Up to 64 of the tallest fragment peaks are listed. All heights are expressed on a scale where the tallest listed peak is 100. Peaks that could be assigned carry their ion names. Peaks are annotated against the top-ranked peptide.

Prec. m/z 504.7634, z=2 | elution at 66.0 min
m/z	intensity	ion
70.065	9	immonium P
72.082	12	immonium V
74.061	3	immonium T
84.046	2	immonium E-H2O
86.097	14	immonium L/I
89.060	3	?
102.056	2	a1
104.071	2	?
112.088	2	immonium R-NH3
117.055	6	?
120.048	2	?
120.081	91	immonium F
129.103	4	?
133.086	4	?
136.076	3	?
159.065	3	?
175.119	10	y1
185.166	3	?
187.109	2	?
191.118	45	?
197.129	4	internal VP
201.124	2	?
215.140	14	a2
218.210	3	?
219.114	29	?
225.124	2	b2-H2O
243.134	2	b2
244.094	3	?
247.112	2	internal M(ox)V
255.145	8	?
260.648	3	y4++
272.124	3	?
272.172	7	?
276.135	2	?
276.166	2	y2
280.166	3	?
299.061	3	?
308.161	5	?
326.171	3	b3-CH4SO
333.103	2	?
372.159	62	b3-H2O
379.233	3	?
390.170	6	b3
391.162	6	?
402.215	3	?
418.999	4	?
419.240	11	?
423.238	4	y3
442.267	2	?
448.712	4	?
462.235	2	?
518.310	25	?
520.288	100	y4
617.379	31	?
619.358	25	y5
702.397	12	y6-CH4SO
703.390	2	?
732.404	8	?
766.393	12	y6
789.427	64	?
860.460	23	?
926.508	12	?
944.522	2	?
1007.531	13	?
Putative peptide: ELM(ox)VPFTR
Match probability: 99%
Precursor mass error: +1.2 ppm
Matched intensity: 53%
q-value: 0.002
Protein: Integrator complex subunit 14 (INTS14, Q96SY0)
Taxon: Homo sapiens
Observed mass: 1007.512 Da
Residues the ladder does not order: E1-L2
Another precursor seems to contribute: FAGDVVFPR [z=2] - 219.11 b2; 272.17 y2; 276.14 b3; 391.16 b4; 419.24 y3; 518.31 y4; 617.38 y5; 732.40 y6; 789.43 y7; 860.46 y8

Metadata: organism=Homo sapiens. Sample conditions: extract: MHC class I immunoprecipitated peptides. The peptides were analyzed without enzymatic digestion. The peptides were measured on orbitrap.